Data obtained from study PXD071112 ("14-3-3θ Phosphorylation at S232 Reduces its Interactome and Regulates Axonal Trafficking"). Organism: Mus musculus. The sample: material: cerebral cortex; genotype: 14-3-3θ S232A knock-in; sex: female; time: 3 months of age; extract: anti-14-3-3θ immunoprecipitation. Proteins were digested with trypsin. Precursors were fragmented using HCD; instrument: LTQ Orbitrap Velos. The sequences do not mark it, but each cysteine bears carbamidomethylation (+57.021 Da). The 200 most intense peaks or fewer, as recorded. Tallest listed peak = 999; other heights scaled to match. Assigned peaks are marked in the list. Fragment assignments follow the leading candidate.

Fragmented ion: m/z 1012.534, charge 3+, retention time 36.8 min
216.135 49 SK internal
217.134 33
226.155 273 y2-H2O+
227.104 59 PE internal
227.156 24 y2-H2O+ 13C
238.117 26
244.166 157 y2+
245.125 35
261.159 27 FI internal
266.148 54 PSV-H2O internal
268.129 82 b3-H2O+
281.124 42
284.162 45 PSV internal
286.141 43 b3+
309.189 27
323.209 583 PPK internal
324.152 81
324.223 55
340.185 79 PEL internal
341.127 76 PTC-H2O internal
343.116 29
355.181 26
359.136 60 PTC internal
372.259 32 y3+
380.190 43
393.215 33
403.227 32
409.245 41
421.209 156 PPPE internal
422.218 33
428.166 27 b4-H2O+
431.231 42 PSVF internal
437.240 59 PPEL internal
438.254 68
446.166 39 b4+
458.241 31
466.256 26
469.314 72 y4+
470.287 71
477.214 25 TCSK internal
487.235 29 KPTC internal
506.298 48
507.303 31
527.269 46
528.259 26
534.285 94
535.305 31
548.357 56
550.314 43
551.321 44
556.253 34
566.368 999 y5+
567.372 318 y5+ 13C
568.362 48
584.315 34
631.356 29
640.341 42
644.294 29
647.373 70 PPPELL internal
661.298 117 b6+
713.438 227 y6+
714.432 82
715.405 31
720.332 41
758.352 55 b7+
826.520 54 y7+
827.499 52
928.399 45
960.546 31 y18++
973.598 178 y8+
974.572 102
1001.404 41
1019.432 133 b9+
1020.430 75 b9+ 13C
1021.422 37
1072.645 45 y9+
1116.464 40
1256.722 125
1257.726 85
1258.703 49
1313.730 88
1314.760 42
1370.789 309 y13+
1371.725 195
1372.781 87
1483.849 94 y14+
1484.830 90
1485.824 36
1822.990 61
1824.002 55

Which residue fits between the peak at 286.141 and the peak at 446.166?
The observed gap, 160.025, agrees with the residue mass of cysteine (C) with carbamidomethylation, 160.031.

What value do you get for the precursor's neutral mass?
Taking the proton mass 1.00728 off the m/z and then multiplying by 3 gives 3034.580 Da.

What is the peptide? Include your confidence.
PSTCSKPTCPPPELLGGPSVFIFPPKPK (0.99)